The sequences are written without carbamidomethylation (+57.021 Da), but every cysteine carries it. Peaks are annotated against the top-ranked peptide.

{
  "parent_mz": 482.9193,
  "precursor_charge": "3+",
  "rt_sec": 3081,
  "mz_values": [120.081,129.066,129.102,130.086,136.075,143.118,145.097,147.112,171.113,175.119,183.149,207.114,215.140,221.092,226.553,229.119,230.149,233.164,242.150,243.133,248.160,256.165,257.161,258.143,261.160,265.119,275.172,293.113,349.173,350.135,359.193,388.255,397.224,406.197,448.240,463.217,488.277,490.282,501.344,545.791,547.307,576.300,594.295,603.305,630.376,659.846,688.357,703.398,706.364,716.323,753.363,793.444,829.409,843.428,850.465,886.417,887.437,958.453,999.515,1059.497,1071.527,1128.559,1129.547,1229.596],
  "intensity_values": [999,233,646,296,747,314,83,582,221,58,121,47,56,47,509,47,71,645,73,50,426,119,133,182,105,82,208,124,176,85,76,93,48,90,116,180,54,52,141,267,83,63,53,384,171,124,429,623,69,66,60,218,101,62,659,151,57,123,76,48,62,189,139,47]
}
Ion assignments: y1 147.112; y2 248.160; y4 490.282; y6 706.364; y8^2+ 488.277; y9^2+ 545.791; y10^2+ 603.305; y11^2+ 659.846; y12^2+ 688.357; b2 129.066; b3 242.150; y1-H2O 129.102; y1-NH3 130.086; y2-H2O 230.149; y3-H2O 359.193; y10-H2O^2+ 594.295; b8-NH3^2+ 406.197
Assignment: AGLDDRLSELETK
Probability: 0.99
Chemical formula: C60H103N17O24
Theoretical neutral mass: 1445.7362 Da
Explained intensity: 31%
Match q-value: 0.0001
Organism: Fervidobacterium pennivorans
Specificity: one end was not made by the enzyme
Residues the ladder does not order: R6-L7, S8-E9, L10-E11

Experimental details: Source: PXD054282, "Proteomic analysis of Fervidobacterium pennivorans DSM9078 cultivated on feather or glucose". Sample: Fervidobacterium pennivorans DSM 9078. Sample details: strain: DSM 9078; genome: CP003260. The digest was prepared with trypsin. MS/MS acquired on Orbitrap Exploris 480.